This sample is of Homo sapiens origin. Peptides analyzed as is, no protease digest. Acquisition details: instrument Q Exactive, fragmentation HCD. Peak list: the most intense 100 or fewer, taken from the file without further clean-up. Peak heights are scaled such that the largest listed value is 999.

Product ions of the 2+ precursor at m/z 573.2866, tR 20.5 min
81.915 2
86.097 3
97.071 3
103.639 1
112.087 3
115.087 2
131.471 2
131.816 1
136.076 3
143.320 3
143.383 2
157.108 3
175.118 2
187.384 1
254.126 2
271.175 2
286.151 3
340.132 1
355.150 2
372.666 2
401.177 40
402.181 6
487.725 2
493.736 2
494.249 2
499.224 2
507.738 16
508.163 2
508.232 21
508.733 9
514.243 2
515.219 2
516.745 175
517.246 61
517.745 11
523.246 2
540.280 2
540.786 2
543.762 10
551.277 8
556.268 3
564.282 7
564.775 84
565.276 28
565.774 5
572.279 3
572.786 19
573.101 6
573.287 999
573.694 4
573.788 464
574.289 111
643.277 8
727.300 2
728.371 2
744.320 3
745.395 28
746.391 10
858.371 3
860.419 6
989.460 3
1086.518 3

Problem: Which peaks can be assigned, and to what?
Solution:
y6: 745.395
y7: 860.419
y8: 989.460
b2: 286.151
b3: 401.177
b4: 515.219
b5: 643.277
b6: 744.320
b6(2+): 372.666
b7: 858.371
b8(2+): 507.738
y2-NH3: 271.175
y6-NH3: 728.371
b6-NH3: 727.300
b8-NH3(2+): 499.224
precursor-H2O(2+): 564.282
precursor-NH3(2+): 564.775
precursor(2+): 573.287
imm L/I: 86.097
imm R-NH3: 112.087
b3+i: 402.181
precursor-NH3(2+)+i: 565.276
precursor-NH3(2+)+2i: 565.774
precursor(2+)+i: 573.788
precursor(2+)+2i: 574.289

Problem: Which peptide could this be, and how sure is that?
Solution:
1) REDNQTNRL, 99%

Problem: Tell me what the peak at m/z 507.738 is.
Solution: Peak at m/z 507.738, assigned b8(2+): the first 8 residues (REDNQTNR), charge 2+.

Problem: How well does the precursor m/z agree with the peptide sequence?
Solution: Theory gives m/z 573.2865; the error is then +0.1 ppm.

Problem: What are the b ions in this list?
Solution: b2, b3, b4, b5, b6, b7 and b8.

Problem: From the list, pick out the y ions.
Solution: y6, y7 and y8.